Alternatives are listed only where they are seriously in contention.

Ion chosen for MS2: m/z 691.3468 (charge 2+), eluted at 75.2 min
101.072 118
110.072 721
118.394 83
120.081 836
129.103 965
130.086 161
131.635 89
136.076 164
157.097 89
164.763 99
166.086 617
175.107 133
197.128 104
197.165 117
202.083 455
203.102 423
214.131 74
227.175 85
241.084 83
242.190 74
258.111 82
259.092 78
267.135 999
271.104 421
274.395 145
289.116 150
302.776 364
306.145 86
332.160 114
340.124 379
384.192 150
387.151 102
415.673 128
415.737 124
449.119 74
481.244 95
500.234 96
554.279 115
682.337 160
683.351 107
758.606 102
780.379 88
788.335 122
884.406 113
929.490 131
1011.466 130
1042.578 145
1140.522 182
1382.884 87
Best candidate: SNSIQEELLTTF (prob. 90%)
Modifications: none
Formula: C60H96N14O23
Explained intensity: 41%
Protein: Protein Obscurin (Obsc, A8DYP0)
Measured neutral mass: 1380.679 Da
Interpreted peaks:
y1: 166.086
y2: 267.135
b2: 202.083
b3: 289.116
b7: 788.335
b3-H2O: 271.104
b4-H2O: 384.192
b8-NH3: 884.406
precursor-H2O^2: 682.337
QEE internal: 387.151
IQEE internal: 500.234
Q immonium: 101.072
F immonium: 120.081

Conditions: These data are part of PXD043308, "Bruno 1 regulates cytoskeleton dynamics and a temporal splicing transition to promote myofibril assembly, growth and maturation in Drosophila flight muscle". The sample was prepared from Drosophila melanogaster. Sample conditions: material: flight muscle. The enzyme used for digestion was trypsin. The peptide ions were fragmented by HCD; the mass spectrometer was Q Exactive HF.